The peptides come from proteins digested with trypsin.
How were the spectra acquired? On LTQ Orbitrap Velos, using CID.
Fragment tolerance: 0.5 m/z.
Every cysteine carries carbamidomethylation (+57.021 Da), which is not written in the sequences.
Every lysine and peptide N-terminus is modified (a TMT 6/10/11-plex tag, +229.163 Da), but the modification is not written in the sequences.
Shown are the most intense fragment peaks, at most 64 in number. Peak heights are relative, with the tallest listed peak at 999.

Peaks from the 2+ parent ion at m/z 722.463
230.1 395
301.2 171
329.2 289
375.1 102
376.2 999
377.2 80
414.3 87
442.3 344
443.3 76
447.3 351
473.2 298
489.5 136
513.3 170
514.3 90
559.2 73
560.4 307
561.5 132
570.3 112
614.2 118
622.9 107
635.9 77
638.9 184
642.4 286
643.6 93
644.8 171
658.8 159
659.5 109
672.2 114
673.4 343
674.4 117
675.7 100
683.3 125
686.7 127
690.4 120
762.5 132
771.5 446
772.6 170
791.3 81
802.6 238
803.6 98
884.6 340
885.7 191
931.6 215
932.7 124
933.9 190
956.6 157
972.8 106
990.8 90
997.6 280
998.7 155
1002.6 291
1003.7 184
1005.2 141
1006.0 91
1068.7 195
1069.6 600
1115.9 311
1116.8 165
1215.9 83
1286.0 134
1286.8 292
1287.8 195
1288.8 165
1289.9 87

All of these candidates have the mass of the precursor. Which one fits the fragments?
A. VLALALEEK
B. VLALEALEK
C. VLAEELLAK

Candidate C. Matched fragment ions of the b and y series: 8 for A, 8 for B and 16 for C.

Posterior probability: 99%
Peaks accounted for:
mz,ion
301.2,a1
329.2,b1
376.2,y1
377.2,y1 M+1
414.3,a2
442.3,b2
443.3,b2 M+1
447.3,y2
513.3,b3
560.4,y3
561.5,y3 M+1
642.4,b4
673.4,y4
674.4,y4 M+1
771.5,b5
772.6,b5 M+1
802.6,y5
803.6,y5 M+1
884.6,b6
885.7,b6 M+1
931.6,y6
932.7,y6 M+1
997.6,b7
998.7,b7 M+1
1002.6,y7
1003.7,y7 M+1
1068.7,b8
1115.9,y8
1116.8,y8 M+1